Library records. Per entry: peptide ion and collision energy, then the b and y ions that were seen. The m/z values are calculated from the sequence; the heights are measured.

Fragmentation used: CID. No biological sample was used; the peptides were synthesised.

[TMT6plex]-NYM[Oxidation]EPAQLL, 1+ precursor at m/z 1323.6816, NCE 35
1192.587	1000 = b8
1079.503	680 = b7
980.476	30 = y8
951.444	170 = b6
880.407	40 = b5
817.412	10 = y7
783.354	640 = b4
670.377	10 = y6
654.312	130 = b3
541.334	50 = y5
507.276	160 = b2

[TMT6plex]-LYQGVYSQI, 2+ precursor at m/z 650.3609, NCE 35
1168.620	40 = b8
1040.561	160 = b7
957.468	40 = y8
953.529	600 = b6
794.404	60 = y7
790.466	1000 = b5
691.398	40 = b4
666.346	20 = y6
634.376	90 = b3
609.324	30 = y5
510.256	340 = y4
506.318	120 = b2
347.193	120 = y3
343.254	30 = b1
260.160	40 = y2

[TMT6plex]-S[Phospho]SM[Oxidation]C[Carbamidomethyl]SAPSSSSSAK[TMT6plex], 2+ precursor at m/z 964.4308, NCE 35
1552.586	30 = b13
1531.693	80 = y13
1444.661	20 = y12
1297.625	80 = y11
1137.595	140 = y10
1050.563	260 = y9
979.526	1000 = y8
949.336	130 = b6
882.473	130 = y7
878.299	140 = b5
795.441	160 = y6
791.267	110 = b4
766.350	30 = y13²⁺
708.409	140 = y5
649.316	30 = y11²⁺
631.236	60 = b3
621.377	140 = y4
569.301	10 = y10²⁺
534.345	90 = y3
490.267	10 = y8²⁺
484.201	20 = b2
447.313	100 = y2
441.740	20 = y7²⁺
397.169	110 = b1
376.276	200 = y1

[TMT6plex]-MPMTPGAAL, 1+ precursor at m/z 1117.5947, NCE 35
986.500	860 = b8
915.463	470 = b7
844.426	100 = b6
787.404	20 = b5
757.391	620 = y8
690.352	1000 = b4
660.339	20 = y7
589.304	240 = b3
529.298	90 = y6
458.263	50 = b2
428.250	310 = y5
361.211	180 = b1

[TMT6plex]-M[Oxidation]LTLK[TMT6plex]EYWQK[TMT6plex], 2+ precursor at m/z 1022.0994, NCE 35
1667.923	414 = b9
1666.993	190 = y9
1553.909	172 = y8
1539.865	241 = b8
1452.861	276 = y7
1353.785	103 = b7
1339.777	552 = y6
1190.722	103 = b6
1061.679	207 = b5
982.520	1000 = y5
853.477	552 = y4
834.465	362 = b9²⁺
834.000	121 = y9²⁺
777.458	121 = y8²⁺
770.436	34 = b8²⁺
726.934	172 = y7²⁺
704.421	103 = b4
690.414	207 = y3
677.396	34 = b7²⁺
670.392	86 = y6²⁺
591.337	52 = b3
531.343	17 = b5²⁺
504.334	293 = y2
491.763	34 = y5²⁺
490.290	103 = b2
377.206	155 = b1
376.276	552 = y1

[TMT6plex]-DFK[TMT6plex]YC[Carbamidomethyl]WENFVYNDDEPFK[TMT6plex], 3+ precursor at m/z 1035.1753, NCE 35
1847.919	30 = b10
1748.851	20 = b9
1616.779	40 = y11
1601.782	20 = b8
1502.736	30 = y10
1487.739	50 = b7
1380.164	50 = y17²⁺
1364.625	40 = b17²⁺
1358.697	20 = b6
1355.668	130 = y9
1291.091	30 = b16²⁺
1256.600	390 = y8
1242.565	450 = b15²⁺
1178.043	430 = b14²⁺
1172.617	20 = b5
1120.530	330 = b13²⁺
1093.536	220 = y7
1063.016	140 = b12²⁺
1012.587	90 = b4
1005.995	360 = b11²⁺
979.493	130 = y6
966.454	20 = y13²⁺
924.463	830 = b10²⁺
874.929	1000 = b9²⁺
864.466	210 = y5
849.523	40 = b3
801.395	600 = b8²⁺
751.872	20 = y10²⁺
749.440	210 = y4
744.373	230 = b7²⁺
679.852	80 = b6²⁺
620.397	460 = y3
586.812	40 = b5²⁺
523.344	40 = y2
506.797	20 = b4²⁺
492.266	20 = b2
425.265	20 = b3²⁺
376.276	110 = y1
345.197	50 = b1

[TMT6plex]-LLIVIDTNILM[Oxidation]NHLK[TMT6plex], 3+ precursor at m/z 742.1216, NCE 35
1337.861	167 = b10
1224.776	250 = b9
1111.692	417 = b8
1000.581	250 = y6
997.649	167 = b7
941.555	250 = y14²⁺
925.045	500 = b14²⁺
896.602	667 = b6
887.497	333 = y5
885.013	250 = y13²⁺
868.503	500 = b13²⁺
828.471	167 = y12²⁺
781.575	500 = b5
778.937	167 = y11²⁺
722.395	417 = y10²⁺
668.491	833 = b4
664.882	583 = y9²⁺
626.419	500 = y3
614.358	167 = y8²⁺
569.422	500 = b3
557.336	167 = y7²⁺
500.794	250 = y6²⁺
489.360	917 = y2
456.338	250 = b2
444.252	167 = y5²⁺
376.276	1000 = y1
370.734	83 = y4²⁺
343.254	250 = b1
313.713	167 = y3²⁺

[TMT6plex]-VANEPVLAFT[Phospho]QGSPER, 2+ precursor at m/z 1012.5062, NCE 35
1849.893	110 = b15
1720.851	20 = b14
1695.774	120 = y15
1624.737	100 = y14
1623.798	90 = b13
1536.766	90 = b12
1510.694	50 = y13
1479.745	80 = b11
1381.651	510 = y12
1351.686	100 = b10
1284.598	480 = y11
1185.530	160 = y10
1170.672	330 = b9
1072.446	240 = y9
1023.604	360 = b8
1001.409	50 = y8
952.567	950 = b7
854.340	220 = y7
848.391	310 = y15²⁺
839.482	490 = b6
740.414	200 = b5
691.329	150 = y12²⁺
673.326	870 = y6
643.361	1000 = b4
642.803	100 = y11²⁺
593.269	100 = y10²⁺
545.268	310 = y5
514.319	300 = b3
501.208	110 = y8²⁺
488.246	160 = y4
401.214	270 = y3
400.276	170 = b2
329.239	190 = b1

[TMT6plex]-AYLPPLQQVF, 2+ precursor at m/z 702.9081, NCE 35
1140.661	73 = b8
1012.603	109 = b7
941.545	18 = y8
884.544	109 = b6
828.461	491 = y7
674.407	36 = b4
577.355	1000 = b3
521.272	55 = y4
464.271	36 = b2
393.213	36 = y3
265.155	36 = y2

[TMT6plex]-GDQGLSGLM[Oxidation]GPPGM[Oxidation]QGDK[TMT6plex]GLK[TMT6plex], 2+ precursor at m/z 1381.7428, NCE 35
1859.847	333 = b17
1658.930	111 = y12
1601.909	111 = y11
1350.781	1000 = y8
1258.630	56 = b11
1194.109	56 = b20²⁺
1181.137	111 = y19²⁺
1161.577	111 = b10
1104.556	111 = b9
1075.688	56 = y6
957.520	111 = b8
903.639	667 = y4

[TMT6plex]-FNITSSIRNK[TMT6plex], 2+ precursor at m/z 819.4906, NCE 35
1262.705	385 = b9
1261.743	820 = y9
1148.662	308 = b8
1147.700	321 = y8
1034.616	1000 = y7
992.561	128 = b7
933.568	397 = y6
879.477	128 = b6
846.536	231 = y5
792.445	244 = b5
759.504	179 = y4
705.413	397 = b4
646.420	269 = y3
631.856	410 = b9²⁺
604.366	500 = b3
574.353	321 = y8²⁺
491.282	692 = b2
490.319	321 = y2
467.288	26 = y6²⁺
377.239	333 = b1
376.276	436 = y1

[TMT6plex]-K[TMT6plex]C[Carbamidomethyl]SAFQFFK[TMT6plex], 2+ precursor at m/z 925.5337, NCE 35
1474.792	580 = b8
1327.723	650 = b7
1263.639	1000 = y8
1180.655	960 = b6
1103.609	430 = y7
1052.596	570 = b5
1016.577	300 = y6
945.540	400 = y5
905.528	410 = b4
834.491	240 = b3
798.471	450 = y4
747.459	190 = b2
737.899	250 = b8²⁺
670.413	750 = y3
664.365	310 = b7²⁺
590.831	510 = b6²⁺
587.428	690 = b1
526.802	90 = b5²⁺
523.344	660 = y2
473.273	20 = y5²⁺
453.268	40 = b4²⁺
376.276	690 = y1